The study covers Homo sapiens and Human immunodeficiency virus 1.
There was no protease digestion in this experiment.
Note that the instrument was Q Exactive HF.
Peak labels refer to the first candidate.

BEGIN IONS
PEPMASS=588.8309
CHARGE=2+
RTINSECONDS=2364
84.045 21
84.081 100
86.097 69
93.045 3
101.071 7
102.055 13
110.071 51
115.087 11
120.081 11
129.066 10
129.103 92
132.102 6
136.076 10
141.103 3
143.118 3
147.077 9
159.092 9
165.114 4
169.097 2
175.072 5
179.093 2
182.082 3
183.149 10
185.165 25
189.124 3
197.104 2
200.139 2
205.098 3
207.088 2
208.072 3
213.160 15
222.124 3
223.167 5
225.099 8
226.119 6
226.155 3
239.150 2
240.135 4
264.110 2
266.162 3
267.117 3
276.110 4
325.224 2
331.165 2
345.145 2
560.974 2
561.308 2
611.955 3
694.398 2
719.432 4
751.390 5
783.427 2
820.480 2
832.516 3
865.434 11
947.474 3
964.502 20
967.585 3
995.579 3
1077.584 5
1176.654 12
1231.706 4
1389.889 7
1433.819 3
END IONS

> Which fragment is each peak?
{"86.10": "immonium L/I", "110.07": "immonium H", "136.08": "immonium Y", "182.08": "y1", "185.17": "a2", "213.16": "b2", "345.15": "y2", "719.43": "b6", "751.39": "y5", "832.52": "b7", "865.43": "y6", "947.47": "y7-17", "964.50": "y7", "967.59": "a8", "995.58": "b8", "1077.58": "y8", "1176.65": "precursor"}

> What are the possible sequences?
1. VIVNHRIYY, 0.99